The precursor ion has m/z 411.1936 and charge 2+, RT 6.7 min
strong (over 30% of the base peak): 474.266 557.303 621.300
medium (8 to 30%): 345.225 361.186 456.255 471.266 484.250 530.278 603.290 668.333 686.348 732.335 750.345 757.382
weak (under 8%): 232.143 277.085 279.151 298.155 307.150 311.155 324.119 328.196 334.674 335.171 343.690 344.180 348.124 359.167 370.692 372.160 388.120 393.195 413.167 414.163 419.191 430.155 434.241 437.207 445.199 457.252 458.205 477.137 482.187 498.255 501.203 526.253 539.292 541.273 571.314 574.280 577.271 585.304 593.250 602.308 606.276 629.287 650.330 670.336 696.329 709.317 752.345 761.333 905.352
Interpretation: AEM(+15.99)EIGR
Est. probability: 98%
Mods: oxidation on M3
Molecular formula: C32H56N10O13S
Mass error: -2.7 ppm
Intensity explained: 64%
Bond coverage: 5 of 6
Order taken from the database: G6-R7
Peak assignments: {"621.300": "y5", "474.266": "y4", "557.303": "y5-CH4SO", "345.225": "y3", "456.255": "y4-H2O", "750.345": "y6", "732.335": "y6-H2O", "686.348": "y6-CH4SO", "603.290": "y5-H2O", "348.124": "b3", "311.155": "y5^2", "328.196": "y3-NH3", "413.167": "b4-CH4SO", "526.253": "b5-CH4SO", "277.085": "internal EM(+15.99)", "232.143": "y2"}

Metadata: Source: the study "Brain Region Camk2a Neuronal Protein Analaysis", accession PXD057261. The sample originates from Mus musculus. Conditions of this sample: extract: BONCAT-labelled protein enrichment (DBCO beads). Digestion: trypsin. Data were collected on timsTOF Pro.